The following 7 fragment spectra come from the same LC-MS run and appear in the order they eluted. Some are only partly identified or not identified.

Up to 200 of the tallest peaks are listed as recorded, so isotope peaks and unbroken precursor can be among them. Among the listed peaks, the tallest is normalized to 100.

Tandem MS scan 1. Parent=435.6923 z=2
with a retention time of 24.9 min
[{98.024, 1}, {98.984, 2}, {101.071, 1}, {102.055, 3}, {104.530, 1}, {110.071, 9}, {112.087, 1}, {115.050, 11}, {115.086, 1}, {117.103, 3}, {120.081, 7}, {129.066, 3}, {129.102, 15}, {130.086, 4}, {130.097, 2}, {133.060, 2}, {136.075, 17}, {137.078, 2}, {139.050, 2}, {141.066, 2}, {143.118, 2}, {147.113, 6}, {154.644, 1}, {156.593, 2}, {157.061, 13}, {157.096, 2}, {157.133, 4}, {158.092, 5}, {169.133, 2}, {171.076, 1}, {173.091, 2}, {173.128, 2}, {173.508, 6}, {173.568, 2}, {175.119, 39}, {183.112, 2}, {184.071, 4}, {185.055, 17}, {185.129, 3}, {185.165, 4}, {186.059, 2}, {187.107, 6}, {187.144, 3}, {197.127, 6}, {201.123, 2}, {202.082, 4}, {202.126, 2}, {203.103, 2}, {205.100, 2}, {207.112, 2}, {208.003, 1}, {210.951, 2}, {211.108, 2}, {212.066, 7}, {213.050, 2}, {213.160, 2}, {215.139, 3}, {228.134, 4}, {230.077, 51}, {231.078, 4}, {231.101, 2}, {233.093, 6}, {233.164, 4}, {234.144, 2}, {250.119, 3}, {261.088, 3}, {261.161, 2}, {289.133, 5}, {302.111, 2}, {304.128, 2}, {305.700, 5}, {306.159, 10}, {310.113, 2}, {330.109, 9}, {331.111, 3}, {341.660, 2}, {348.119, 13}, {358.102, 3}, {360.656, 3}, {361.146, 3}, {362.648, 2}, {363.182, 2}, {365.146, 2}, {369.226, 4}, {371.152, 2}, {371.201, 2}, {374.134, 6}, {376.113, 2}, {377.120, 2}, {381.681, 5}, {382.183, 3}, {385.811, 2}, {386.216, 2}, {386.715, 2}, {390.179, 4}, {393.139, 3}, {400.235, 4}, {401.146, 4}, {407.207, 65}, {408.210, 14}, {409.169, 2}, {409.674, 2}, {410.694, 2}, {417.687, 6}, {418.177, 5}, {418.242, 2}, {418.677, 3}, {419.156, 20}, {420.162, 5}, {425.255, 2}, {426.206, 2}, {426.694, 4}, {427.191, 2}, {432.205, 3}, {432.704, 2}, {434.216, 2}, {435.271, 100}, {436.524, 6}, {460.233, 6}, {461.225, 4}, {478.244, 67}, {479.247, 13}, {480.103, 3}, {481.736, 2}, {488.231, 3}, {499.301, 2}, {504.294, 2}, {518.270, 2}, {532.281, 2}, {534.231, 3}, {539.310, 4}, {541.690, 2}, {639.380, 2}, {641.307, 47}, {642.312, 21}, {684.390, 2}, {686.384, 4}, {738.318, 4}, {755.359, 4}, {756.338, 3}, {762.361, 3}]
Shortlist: {"N(deam)NYATMR": "low, 60%", "NN(deam)YATMR": "low, 40%"}
Localization is not certain.
Explained peaks (top candidate): 478.244 y4, 407.207 y3, 230.077 b2, 641.307 y5, 175.119 y1, 642.312 y5 iso1, 136.075 imm(Y), 408.210 y3 iso1, 479.247 y4 iso1, 306.159 y2, 212.066 b2-18, 460.233 y4-18, 233.093 TM internal, 158.092 y1-17, 289.133 y2-17, 390.179 y3-17, 738.318 y6-17, 231.078 b2 iso1, 202.082 a2, 393.139 b3, 213.050 b2-17, 205.100 TM-28 internal, 365.146 a3, 376.113 b3-17, 173.091 AT internal, 137.078 imm(Y) iso1, 112.087 imm(R-17)

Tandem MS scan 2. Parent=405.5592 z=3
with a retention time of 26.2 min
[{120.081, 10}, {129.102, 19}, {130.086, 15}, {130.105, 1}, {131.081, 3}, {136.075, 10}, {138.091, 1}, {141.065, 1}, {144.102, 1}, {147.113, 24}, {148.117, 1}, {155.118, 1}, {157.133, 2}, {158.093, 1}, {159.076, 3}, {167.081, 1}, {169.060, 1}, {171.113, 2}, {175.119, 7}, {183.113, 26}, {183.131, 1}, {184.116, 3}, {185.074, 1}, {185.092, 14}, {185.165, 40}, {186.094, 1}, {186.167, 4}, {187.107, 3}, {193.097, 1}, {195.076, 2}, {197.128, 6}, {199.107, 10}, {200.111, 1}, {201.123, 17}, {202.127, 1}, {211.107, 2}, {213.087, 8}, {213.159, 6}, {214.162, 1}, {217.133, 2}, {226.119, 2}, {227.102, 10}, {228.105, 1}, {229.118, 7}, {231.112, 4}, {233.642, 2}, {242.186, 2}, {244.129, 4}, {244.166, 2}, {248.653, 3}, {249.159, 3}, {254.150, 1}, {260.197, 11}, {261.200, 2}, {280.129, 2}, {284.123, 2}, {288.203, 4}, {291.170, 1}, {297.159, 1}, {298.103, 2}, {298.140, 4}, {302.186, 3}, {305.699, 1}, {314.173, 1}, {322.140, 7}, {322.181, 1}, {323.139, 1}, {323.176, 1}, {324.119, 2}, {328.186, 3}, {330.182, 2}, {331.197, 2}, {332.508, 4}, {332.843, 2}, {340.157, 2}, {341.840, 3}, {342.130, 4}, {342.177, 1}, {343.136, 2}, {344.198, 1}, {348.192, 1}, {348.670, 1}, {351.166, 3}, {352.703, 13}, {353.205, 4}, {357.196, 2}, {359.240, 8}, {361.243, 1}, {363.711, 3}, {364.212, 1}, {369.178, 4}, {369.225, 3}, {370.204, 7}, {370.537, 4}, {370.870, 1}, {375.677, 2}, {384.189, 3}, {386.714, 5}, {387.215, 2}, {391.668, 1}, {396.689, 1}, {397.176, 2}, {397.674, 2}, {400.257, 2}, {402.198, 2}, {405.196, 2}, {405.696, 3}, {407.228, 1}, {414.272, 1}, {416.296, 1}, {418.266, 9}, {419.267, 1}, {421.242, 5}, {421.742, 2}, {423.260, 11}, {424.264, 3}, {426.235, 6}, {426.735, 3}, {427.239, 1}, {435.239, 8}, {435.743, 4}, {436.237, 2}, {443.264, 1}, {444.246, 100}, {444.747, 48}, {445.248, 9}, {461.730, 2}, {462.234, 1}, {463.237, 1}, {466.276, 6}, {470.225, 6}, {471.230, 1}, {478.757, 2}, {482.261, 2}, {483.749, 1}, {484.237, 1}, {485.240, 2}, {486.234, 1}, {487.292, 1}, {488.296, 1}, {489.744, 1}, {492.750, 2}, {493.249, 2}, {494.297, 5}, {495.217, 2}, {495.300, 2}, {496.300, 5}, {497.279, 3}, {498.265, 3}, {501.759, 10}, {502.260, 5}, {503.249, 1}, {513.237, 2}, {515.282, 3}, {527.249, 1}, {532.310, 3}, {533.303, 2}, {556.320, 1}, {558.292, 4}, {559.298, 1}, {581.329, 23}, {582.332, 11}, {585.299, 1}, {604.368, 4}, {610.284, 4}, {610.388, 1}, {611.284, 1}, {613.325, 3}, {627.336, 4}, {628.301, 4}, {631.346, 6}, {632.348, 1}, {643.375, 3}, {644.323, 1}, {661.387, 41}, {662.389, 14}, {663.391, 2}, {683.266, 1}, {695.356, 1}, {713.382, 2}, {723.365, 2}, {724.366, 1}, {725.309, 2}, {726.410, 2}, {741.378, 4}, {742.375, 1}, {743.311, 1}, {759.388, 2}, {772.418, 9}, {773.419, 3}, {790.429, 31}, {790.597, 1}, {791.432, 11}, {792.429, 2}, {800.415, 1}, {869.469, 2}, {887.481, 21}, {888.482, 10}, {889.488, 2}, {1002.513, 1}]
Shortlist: {"VLDPEGK(cm)GTIK": "moderate, 75%"}
Explained peaks: 444.246 y8^2, 444.747 y8^2 iso1, 661.387 y6, 185.165 a2, 790.429 y7, 147.113 y1, 887.481 y8, 129.102 y1-18, 201.123 y4-17^2, 130.086 y1-17, 185.092 DP-28 internal, 662.389 y6 iso1, 260.197 y2, 791.432 y7 iso1, 501.759 y9^2, 199.107 PE-28 internal, 888.482 y8 iso1, 227.102 PE internal, 418.266 y4, 445.248 y8^2 iso2, 772.418 y7-18, 435.239 y8-18^2, 213.087 DP internal, 229.118 LD internal, 213.159 b2, 470.225 PEGK(cm) internal, 386.714 y7-18^2, 502.260 y9^2 iso1, 186.167 a2 iso1, 435.743 y8-18^2 iso1, 342.130 DPE internal, 604.368 y5, 244.129 GK(cm) internal, 131.081 GT-28 internal, 643.375 y6-18, 773.419 y7-18 iso1, 159.076 GT internal, 328.186 b3, 889.488 y8 iso2, 792.429 y7 iso2, 324.119 DPE-18 internal, 284.123 PEG internal, 493.249 y9-17^2, 387.215 y7-18^2 iso1, 331.197 y6^2, 492.750 y9-18^2, 242.186 y2-18, 869.469 y8-18, 261.200 y2 iso1, 663.391 y6 iso2, 402.198 GK(cm)GT internal, 400.257 y4-18, 343.136 DPE internal iso1, 419.267 y4 iso1, 471.230 PEGK(cm) internal iso1, 148.117 y1 iso1, 1002.513 y9, 214.162 b2 iso1, 361.243 y3, 186.094 DP-28 internal iso1, 130.105 y1-18 iso1, 200.111 PE-28 internal iso1, 228.105 PE internal iso1, 141.065 GT-18 internal, 527.249 PEGK(cm)G internal, 407.228 b4-18

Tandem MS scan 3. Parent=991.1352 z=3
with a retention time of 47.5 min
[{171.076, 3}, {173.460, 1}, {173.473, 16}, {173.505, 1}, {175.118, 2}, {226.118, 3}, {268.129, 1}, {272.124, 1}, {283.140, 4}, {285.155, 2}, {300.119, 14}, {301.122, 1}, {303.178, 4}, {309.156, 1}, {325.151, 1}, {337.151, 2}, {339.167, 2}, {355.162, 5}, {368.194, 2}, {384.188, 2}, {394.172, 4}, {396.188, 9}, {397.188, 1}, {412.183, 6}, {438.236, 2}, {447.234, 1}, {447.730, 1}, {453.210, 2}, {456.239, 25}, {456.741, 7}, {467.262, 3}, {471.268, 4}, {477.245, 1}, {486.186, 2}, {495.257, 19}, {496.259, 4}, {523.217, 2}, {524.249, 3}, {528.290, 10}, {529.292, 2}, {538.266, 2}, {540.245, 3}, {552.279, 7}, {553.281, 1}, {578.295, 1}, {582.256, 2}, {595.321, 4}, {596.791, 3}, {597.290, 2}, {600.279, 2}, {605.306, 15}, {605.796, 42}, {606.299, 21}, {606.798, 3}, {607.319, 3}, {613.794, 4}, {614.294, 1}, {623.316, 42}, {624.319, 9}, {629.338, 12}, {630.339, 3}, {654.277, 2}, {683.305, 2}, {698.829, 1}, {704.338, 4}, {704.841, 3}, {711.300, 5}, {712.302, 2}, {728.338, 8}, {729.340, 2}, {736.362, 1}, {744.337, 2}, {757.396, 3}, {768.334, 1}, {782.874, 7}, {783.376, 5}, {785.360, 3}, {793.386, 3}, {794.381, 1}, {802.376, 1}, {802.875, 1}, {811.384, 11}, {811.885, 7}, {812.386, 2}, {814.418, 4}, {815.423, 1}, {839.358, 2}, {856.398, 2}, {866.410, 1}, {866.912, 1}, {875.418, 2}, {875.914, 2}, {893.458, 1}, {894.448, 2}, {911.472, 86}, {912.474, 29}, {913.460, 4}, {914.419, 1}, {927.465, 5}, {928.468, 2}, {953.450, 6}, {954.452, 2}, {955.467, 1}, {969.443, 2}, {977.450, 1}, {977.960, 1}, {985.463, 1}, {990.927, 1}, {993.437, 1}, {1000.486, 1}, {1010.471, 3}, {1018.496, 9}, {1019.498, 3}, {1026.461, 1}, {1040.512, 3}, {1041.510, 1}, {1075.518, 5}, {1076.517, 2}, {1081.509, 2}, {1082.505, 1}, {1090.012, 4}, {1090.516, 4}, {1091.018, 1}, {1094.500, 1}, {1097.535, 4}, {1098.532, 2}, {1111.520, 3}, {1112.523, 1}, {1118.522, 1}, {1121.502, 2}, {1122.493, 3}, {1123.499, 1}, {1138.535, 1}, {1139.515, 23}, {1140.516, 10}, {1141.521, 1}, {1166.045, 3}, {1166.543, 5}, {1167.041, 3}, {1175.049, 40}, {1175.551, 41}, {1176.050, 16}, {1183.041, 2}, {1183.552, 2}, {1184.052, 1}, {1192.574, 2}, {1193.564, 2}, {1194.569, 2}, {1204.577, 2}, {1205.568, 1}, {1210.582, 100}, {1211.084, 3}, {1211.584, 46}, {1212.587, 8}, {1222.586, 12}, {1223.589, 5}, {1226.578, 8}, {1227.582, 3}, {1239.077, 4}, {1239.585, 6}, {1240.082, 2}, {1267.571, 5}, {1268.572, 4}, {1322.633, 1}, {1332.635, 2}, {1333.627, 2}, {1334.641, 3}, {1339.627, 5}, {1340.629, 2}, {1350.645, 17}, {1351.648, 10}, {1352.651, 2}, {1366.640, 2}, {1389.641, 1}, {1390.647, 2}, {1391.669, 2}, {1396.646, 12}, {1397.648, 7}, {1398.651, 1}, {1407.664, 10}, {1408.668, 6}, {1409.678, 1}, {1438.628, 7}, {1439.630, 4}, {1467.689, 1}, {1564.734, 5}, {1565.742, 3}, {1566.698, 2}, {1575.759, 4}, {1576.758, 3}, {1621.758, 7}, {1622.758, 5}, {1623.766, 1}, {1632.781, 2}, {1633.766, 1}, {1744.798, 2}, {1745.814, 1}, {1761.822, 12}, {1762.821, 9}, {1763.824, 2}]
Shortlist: {"GPP(ox)GAVGAP(ox)GPQGFQGPAGEP(ox)GEPGQTGPAGAR": "low, 55%", "GP(ox)PGAVGAP(ox)GPQGFQGPAGEP(ox)GEPGQTGPAGAR": "very low, 20%"}
Localization is not certain.
Explained peaks (top candidate): 1210.582 y13, 911.472 y10, 1211.584 y13 iso1, 623.316 b8, 605.796 y13^2, 1175.551 y25^2 iso1, 1175.049 y25^2, 912.474 y10 iso1, 456.239 y10^2, 606.299 y13^2 iso1, 495.257 b6, 1350.645 b15, 1176.050 y25^2 iso2, 605.306 b8-18, 300.119 GEP(ox) internal, 1396.646 y15, 629.338 y7, 1222.586 b14, 1761.822 b20, 811.384 y18^2, 1407.664 b16, 528.290 y6, 1351.648 b15 iso1, 396.188 b5, 1018.496 b12, 1762.821 b20 iso1, 624.319 b8 iso1, 1212.587 y13 iso2, 811.885 y18^2 iso1, 552.279 b7, 782.874 y17^2, 456.741 y10^2 iso1, 1621.758 y18, 1397.648 y15 iso1, 412.183 EPGQ internal, 1239.585 y27^2 iso1, 1408.668 b16 iso1, 1339.627 y14, 355.162 PAGE internal, 1223.589 b14 iso1, 1564.734 y17, 783.376 y17^2 iso1, 1166.543 y25-17^2, 1075.518 b13, 1622.758 y18 iso1, 283.140 GPQ internal, 814.418 y9, 1097.535 y12, 1239.077 y27^2, 595.321 a8, 471.268 y5, 1090.012 y23^2, 1575.759 b18, 303.178 y3, 496.259 b6 iso1, 1090.516 y23^2 iso1, 793.386 b10, 1019.498 b12 iso1, 1167.041 y25-17^2 iso1, 596.791 y13-18^2, 1576.758 b18 iso1, 1565.742 y17 iso1, 606.798 y13^2 iso2, 226.118 PQ internal, 1166.045 y25-18^2, 467.262 a6, 171.076 P(ox)G internal, 1040.512 y11, 757.396 y8, 630.339 y7 iso1, 1334.641 b15-17 iso1, 600.279 P(ox)GPQGF internal, 384.188 PGQT internal, 1193.564 y13-17, 1081.509 y23-17^2, 875.914 y19^2 iso1, 597.290 y13-18^2 iso1, 1763.824 b20 iso2, 1192.574 y13-18, 1340.629 y14 iso1, 1098.532 y12 iso1, 1352.651 b15 iso2, 1744.798 b20-17, 1240.082 y27^2 iso2, 529.292 y6 iso1, 1194.569 y13-17 iso1, 1390.647 b16-17, 339.167 PP(ox)GA internal, 875.418 y19^2, 453.210 P(ox)GPQG internal, 175.118 y1, 1333.627 b15-17, 812.386 y18^2 iso2, 894.448 y10-17, 582.256 P(ox)GEPGQ internal, 1332.635 b15-18, 1204.577 b14-18, 285.155 GAVG internal, 1632.781 b19, 1076.517 b13 iso1, 438.236 PP(ox)GAV internal, 368.194 a5, 538.266 PGQTGP internal, 477.245 b6-18, 866.410 y19-18^2, 1467.689 y16, 397.188 b5 iso1, 866.912 y19-18^2 iso1, 1409.678 b16 iso2, 698.829 y15^2, 325.151 b4, 268.129 b3, 1623.766 y18 iso2, 977.450 y21^2, 985.463 parent-17^3, 447.730 y10-17^2, 1000.486 b12-18, 977.960 y21^2 iso1, 447.234 y10-18^2, 802.376 y18-18^2, 553.281 b7 iso1, 802.875 y18-18^2 iso1, 893.458 y10-18, 1091.018 y23^2 iso2, 815.423 y9 iso1, 736.362 b9, 1745.814 b20-17 iso1, 301.122 GEP(ox) internal iso1, 1041.510 y11 iso1, 1118.522 y24^2, 1398.651 y15 iso2

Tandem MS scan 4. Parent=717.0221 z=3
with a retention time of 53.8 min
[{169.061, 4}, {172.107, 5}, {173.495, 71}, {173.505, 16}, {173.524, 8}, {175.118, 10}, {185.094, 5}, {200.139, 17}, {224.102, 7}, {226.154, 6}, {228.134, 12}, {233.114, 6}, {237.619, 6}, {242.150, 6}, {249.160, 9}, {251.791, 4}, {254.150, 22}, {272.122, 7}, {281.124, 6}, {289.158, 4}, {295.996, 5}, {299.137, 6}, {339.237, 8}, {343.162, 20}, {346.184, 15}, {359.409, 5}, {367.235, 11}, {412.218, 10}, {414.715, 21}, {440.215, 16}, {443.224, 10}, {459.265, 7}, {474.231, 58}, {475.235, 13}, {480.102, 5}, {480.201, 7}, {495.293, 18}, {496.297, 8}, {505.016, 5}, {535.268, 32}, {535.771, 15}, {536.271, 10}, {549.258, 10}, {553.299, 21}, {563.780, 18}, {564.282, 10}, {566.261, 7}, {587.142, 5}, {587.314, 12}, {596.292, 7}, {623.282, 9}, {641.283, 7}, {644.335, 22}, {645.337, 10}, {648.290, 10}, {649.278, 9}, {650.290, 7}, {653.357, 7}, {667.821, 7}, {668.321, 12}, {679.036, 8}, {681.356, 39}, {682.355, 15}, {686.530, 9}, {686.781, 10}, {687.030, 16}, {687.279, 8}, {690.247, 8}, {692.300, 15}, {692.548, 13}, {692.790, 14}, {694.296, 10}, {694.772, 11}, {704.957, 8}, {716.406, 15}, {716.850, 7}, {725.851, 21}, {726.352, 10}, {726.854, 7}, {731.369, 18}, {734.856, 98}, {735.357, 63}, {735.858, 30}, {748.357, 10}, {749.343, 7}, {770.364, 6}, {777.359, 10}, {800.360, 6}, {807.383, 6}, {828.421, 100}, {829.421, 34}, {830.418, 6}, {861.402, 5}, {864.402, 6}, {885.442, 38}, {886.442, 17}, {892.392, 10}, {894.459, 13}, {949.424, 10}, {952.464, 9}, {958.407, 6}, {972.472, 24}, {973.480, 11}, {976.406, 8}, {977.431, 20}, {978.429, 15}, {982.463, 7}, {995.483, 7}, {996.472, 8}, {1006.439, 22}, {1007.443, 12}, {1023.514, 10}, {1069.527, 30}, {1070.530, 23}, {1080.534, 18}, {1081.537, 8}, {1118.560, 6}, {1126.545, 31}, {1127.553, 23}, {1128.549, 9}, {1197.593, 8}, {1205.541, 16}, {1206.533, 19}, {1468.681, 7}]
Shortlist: {"GEPGVLGAP(ox)GTAGPSGPSGLP(ox)GER": "moderate, 70%"}
Explained peaks: 828.421 y8, 734.856 y16^2, 735.357 y16^2 iso1, 474.231 y4, 681.356 b8, 885.442 y9, 829.421 y8 iso1, 535.268 y11^2, 1126.545 y12, 735.858 y16^2 iso2, 1069.527 y11, 972.472 y10, 1127.553 y12 iso1, 1070.530 y11 iso1, 254.150 PGV internal, 644.335 y6, 553.299 b6, 725.851 y16-18^2, 414.715 y8^2, 343.162 AP(ox)GT internal, 495.293 PGVLGA internal, 563.780 y12^2, 731.369 y7, 1080.534 b13, 886.442 y9 iso1, 440.215 b5, 682.355 b8 iso1, 535.771 y11^2 iso1, 475.235 y4 iso1, 587.314 y5, 367.235 PGVL internal, 973.480 y10 iso1, 645.337 y6 iso1, 412.218 a5, 1023.514 b12, 726.352 y16-18^2 iso1, 443.224 y9^2, 175.118 y1, 564.282 y12^2 iso1, 536.271 y11^2 iso2, 952.464 b11, 1128.549 y12 iso2, 496.297 PGVLGA internal iso1, 1081.537 b13 iso1, 1197.593 y13, 653.357 a8, 272.122 P(ox)GT internal, 726.854 y16-18^2 iso2, 770.364 y17^2, 830.418 y8 iso2, 237.619 y4^2, 299.137 GAP(ox)G internal, 242.150 LGA internal, 169.061 b2-18

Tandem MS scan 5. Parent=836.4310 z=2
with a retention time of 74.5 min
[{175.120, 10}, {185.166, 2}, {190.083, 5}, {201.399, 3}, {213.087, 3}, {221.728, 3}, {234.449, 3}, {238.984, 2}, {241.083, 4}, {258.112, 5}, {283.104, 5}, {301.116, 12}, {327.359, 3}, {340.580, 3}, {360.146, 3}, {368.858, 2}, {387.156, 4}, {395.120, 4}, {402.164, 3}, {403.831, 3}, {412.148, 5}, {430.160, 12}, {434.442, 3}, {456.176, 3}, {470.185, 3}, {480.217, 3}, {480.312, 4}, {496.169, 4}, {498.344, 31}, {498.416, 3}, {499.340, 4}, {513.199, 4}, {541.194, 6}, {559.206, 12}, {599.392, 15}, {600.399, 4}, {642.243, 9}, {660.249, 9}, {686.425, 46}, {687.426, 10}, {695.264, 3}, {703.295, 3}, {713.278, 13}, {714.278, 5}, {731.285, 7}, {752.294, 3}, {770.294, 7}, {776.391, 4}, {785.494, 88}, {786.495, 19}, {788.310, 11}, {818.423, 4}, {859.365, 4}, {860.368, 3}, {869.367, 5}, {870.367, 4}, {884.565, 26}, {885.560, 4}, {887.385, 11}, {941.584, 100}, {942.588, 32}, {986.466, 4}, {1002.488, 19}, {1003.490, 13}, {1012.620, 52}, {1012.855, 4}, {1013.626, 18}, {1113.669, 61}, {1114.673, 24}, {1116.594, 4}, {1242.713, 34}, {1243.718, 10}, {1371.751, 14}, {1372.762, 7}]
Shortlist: {"N(deam)GQEETAGVVSTPLIR": "very high, 99%"}
Precursor error: -0.0 ppm
Explained peaks: 941.584 y9, 785.494 y7, 1113.669 y11, 1012.620 y10, 686.425 y6, 1242.713 y12, 942.588 y9 iso1, 498.344 y4, 884.565 y8, 1114.673 y11 iso1, 786.495 y7 iso1, 1013.626 y10 iso1, 599.392 y5, 1371.751 y13, 713.278 b7-18, 430.160 b4, 559.206 b5, 301.116 b3, 788.310 b8, 887.385 b9, 687.426 y6 iso1, 1243.718 y12 iso1, 175.120 y1, 642.243 b6-18, 660.249 b6, 770.294 b8-18, 1372.762 y13 iso1, 731.285 b7, 541.194 b5-18, 283.104 b3-18, 869.367 b9-18, 412.148 b4-18, 258.112 QE internal, 714.278 b7-18 iso1, 600.399 y5 iso1, 387.156 QEE internal, 870.367 b9-18 iso1, 402.164 a4, 703.295 a7, 360.146 EET internal

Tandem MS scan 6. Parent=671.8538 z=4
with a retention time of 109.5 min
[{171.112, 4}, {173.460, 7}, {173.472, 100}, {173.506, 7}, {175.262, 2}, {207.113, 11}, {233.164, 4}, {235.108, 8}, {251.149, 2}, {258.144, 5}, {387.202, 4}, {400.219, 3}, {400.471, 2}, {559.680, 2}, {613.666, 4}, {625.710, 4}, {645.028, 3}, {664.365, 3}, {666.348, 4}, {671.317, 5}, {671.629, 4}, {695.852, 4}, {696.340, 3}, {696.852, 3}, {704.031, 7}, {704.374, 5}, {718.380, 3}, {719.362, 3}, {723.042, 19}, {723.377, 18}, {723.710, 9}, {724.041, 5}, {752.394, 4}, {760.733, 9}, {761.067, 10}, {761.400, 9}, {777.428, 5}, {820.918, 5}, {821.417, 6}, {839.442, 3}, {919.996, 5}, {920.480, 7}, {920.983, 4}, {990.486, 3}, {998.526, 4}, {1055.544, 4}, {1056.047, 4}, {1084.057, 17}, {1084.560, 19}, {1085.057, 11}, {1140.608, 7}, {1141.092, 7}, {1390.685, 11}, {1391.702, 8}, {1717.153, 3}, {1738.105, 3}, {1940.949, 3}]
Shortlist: {"AVSFIGN(deam)GVVVHLPGLFEEAEKNEK": "low, 40%"}
Explained peaks: 1084.560 b21^2 iso1, 723.042 y20^3, 723.377 y20^3 iso1, 1084.057 b21^2, 1085.057 b21^2 iso2, 1390.685 y12, 761.067 y21^3 iso1, 723.710 y20^3 iso2, 760.733 y21^3, 761.400 y21^3 iso2, 1140.608 y21^2, 704.031 y19^3, 821.417 y14^2 iso1, 724.041 y20^3 iso3, 820.918 y14^2, 258.144 b3, 919.996 y16^2, 387.202 b4-18, 695.852 y12^2, 752.394 y13^2, 171.112 b2, 1056.047 y19^2 iso1, 613.666 y16^3, 1055.544 y19^2, 718.380 y6

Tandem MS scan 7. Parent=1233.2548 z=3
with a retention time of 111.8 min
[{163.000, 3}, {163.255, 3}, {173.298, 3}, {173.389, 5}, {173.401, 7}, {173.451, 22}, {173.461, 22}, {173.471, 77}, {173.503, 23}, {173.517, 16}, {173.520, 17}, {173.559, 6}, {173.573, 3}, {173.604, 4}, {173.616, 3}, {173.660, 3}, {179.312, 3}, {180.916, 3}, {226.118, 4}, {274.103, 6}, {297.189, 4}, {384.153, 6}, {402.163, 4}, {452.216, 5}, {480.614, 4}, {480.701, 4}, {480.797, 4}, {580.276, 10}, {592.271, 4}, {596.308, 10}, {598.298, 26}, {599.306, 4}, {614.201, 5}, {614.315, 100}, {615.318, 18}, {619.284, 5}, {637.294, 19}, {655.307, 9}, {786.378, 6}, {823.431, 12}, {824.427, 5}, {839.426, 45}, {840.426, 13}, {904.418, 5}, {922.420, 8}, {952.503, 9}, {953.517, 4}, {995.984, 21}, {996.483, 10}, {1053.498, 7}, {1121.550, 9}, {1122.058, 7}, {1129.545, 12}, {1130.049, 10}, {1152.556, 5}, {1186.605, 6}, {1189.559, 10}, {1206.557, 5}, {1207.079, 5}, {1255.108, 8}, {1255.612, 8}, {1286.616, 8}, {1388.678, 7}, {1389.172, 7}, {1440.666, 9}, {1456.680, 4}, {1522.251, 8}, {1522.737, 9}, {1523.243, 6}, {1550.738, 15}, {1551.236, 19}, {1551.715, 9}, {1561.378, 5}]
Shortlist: {"TGDAGPVGP(ox)PGP(ox)PGPP(ox)GPPGPPSGGFDFSFLPQP(ox)PQEK": "very low, 10%", "TGDAGPVGPP(ox)GP(ox)PGPPGP(ox)PGPPSGGFDFSFLPQP(ox)PQEK": "very low, 10%", "TGDAGPVGP(ox)PGPP(ox)GPPGP(ox)PGPPSGGFDFSFLPQP(ox)PQEK": "very low, 10%", "TGDAGPVGP(ox)PGP(ox)PGPPGPP(ox)GPPSGGFDFSFLPQP(ox)PQEK": "very low, 10%"}
Localization is not certain.
Explained peaks (top candidate): 614.315 y5, 839.426 y7, 995.984 y18^2, 637.294 b8-18, 1551.236 y31^2 iso1, 615.318 y5 iso1, 1550.738 y31^2, 840.426 y7 iso1, 996.483 y18^2 iso1, 1189.559 b14, 580.276 b7-18, 596.308 y5-18, 655.307 b8, 952.503 y8, 1121.550 y21^2, 1255.108 y24^2, 1255.612 y24^2 iso1, 1522.251 y30^2, 1286.616 b15, 922.420 b11, 1122.058 y21^2 iso1, 1389.172 y27^2 iso1, 1388.678 y27^2, 274.103 b3, 1186.605 y10, 384.153 b5-18, 904.418 b11-18, 1206.557 y23^2, 402.163 b5, 1456.680 b17, 226.118 PQ internal

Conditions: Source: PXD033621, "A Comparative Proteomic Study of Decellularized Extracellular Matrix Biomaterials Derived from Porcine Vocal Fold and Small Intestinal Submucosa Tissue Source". The biological source of the sample is Sus scrofa. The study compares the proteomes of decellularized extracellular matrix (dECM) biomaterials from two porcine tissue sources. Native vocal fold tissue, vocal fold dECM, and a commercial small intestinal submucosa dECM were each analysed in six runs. Recorded for this sample: material: vocal fold; treatment: decellularized. Digestion enzyme: trypsin. The instrument was Orbitrap Fusion.